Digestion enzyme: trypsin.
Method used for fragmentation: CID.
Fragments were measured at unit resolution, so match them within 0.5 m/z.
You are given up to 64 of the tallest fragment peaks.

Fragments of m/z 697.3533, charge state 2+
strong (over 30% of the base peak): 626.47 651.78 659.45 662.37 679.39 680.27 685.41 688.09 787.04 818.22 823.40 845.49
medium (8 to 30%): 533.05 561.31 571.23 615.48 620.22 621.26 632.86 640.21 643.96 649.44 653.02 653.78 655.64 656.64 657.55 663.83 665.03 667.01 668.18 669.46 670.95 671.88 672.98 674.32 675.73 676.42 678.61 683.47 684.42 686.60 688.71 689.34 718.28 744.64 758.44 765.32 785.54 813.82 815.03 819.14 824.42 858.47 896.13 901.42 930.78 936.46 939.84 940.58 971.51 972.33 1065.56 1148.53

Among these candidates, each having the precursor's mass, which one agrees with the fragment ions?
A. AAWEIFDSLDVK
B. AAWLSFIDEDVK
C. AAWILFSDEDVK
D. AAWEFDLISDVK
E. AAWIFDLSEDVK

Answer: A

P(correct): 0.99
Fragment annotation:
| m/z | ion |
|---|---|
| 561.31 | y5 |
| 571.23 | b5 |
| 626.47 | y10++ |
| 676.42 | y6 |
| 688.09 | precursor-H2O++ |
| 718.28 | b6 |
| 823.40 | y7 |
| 824.42 | y7 isotope |
| 936.46 | y8 |
| 1065.56 | y9 |
| 1148.53 | b10 |